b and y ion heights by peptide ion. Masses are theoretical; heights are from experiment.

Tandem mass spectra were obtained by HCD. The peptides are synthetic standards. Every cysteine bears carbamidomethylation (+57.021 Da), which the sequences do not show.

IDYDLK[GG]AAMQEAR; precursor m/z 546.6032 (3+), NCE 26
175.119	6	y1
229.118	35	b2
246.156	10	y2
252.132	2	y4++
317.652	7	y5++
353.171	2	y6++
375.199	12	y3
388.690	3	y7++
392.182	5	b3
431.719	2	b6++
467.237	2	b7++
503.257	32	y4
507.209	12	b4
509.759	20	y8++
566.301	22	y9++
620.293	7	b5
623.814	11	y10++
634.298	40	y5
696.827	5	b11++
705.335	100	y6
762.859	48	y12++
776.372	48	y7
862.430	4	b6
1004.505	8	b8
1018.510	9	y8

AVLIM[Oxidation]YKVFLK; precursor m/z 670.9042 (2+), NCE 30
147.113	47	y1
171.113	72	b2
260.197	27	y2
284.197	82	b3
397.281	14	b4
407.265	23	y3
472.767	19	y7++
506.334	18	y4
529.309	47	y8++
544.316	9	b5
585.851	100	y9++
634.429	17	y5
635.386	16	y10++
797.492	49	y6
934.543	23	b8
944.527	84	y7
1057.611	56	y8
1081.611	14	b9
1170.696	37	y9
1194.696	9	b10

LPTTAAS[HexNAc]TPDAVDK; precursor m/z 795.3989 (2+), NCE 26
211.144	34	b2
262.140	56	y2
432.245	69	y4
484.277	57	b5
555.314	27	b6
644.325	100	y6
738.857	33	y13++
1035.484	29	y8
1106.521	34	y9
1177.558	68	y10

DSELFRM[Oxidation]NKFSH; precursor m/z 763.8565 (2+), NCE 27
156.077	100	y1
203.066	3	b2
243.109	71	y2
332.109	12	b3
390.177	32	y3
445.193	4	b4
518.272	4	y4
541.764	4	y8++
598.306	16	y9++
642.806	11	b10++
662.827	3	y10++
686.322	28	b11++
706.343	55	y11++
748.362	9	b6
895.398	3	b7
1009.441	4	b8
1082.520	4	y8
1137.536	15	b9
1284.604	17	b10
1371.636	15	b11

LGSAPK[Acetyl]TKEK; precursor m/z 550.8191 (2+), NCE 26
147.113	22	y1
171.113	6	b2
258.145	18	b3
329.182	13	b4
386.732	16	y6++
422.250	15	y7++
465.766	40	y8++
494.277	49	y9++
675.404	6	y5
772.456	100	y6
825.483	5	b8
843.493	5	y7
930.525	11	y8
954.525	13	b9
987.547	5	y9

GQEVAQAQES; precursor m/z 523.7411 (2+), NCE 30
106.050	40	y1
186.087	100	b2
235.092	28	y2
315.130	99	b3
363.151	21	y3
414.198	33	b4
434.188	22	y4
485.235	28	b5
562.247	10	y5
613.294	27	b6
633.284	24	y6
684.331	22	b7
812.390	14	b8

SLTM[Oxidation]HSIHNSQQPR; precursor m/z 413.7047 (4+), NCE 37
136.589	4	y2++
175.119	51	y1
201.123	24	b2
272.172	100	y2
400.230	43	y3
401.871	7	y10+++
418.196	4	b11+++
433.715	42	y7++
449.206	3	b4
460.882	2	b12+++
462.224	5	b8++
484.565	2	y12+++
490.257	3	y8++
519.245	5	b9++
522.260	7	y13+++
528.289	39	y4
533.773	12	y9++
586.265	8	b5
602.302	28	y10++
615.321	74	y5
673.297	3	b6
675.820	2	y11++
729.364	86	y6
786.381	2	b7
866.423	48	y7
979.507	19	y8
1066.539	21	y9

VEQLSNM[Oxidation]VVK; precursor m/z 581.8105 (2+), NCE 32
147.113	34	y1
229.118	73	b2
246.181	20	y2
345.250	9	y3
347.184	6	y6++
357.177	50	b3
403.726	4	y7++
467.755	4	y8++
470.261	4	b4
492.285	10	y4
606.328	21	y5
693.360	100	y6
806.444	67	y7
818.371	3	b7
934.503	44	y8
1063.545	10	y9